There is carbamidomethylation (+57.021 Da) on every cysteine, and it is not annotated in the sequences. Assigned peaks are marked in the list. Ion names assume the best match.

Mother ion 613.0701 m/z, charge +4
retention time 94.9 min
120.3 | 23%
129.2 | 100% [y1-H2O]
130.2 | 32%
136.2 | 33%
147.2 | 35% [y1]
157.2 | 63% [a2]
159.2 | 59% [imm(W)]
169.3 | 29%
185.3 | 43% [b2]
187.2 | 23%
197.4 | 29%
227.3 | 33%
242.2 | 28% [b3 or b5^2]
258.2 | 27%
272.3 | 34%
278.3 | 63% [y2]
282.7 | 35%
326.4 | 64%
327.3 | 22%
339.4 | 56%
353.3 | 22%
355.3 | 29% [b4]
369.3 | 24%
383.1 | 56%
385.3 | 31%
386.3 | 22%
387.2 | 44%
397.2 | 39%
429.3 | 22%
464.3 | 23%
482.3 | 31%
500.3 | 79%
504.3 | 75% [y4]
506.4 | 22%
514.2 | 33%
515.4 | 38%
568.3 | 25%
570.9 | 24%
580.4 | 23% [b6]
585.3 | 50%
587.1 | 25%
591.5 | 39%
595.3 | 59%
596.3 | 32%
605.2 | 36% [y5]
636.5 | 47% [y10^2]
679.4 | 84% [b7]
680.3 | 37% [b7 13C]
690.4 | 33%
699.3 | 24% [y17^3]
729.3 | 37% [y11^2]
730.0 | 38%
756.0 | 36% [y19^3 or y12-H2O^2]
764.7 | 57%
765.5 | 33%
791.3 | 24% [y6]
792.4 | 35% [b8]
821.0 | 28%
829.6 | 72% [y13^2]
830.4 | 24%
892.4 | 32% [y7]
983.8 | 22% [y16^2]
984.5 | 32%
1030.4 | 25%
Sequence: SPGIKPVIEAWIEHTWTPEMK
ID confidence: very strong, 99%
Could also be: none in contention
Modified residues: none; Formula: C114H173N27O31S; Calculated mass: 2448.2512 Da; Cleavages seen: 14 of 20; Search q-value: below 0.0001; Protein match: Uncharacterized protein (SPN3US_0099, G5DEJ2); Species: Salmonella phage; Observed mass: 2448.251 Da

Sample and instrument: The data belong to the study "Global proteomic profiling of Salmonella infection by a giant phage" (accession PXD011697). Organism: Salmonella phage SPN3US. Sample conditions: material: cells; medium: M9CA medium with glucose. The peptides result from digestion with trypsin. Tandem mass spectra were obtained on Orbitrap Fusion Lumos. Fragments were measured at unit resolution, so match them within 0.5 m/z.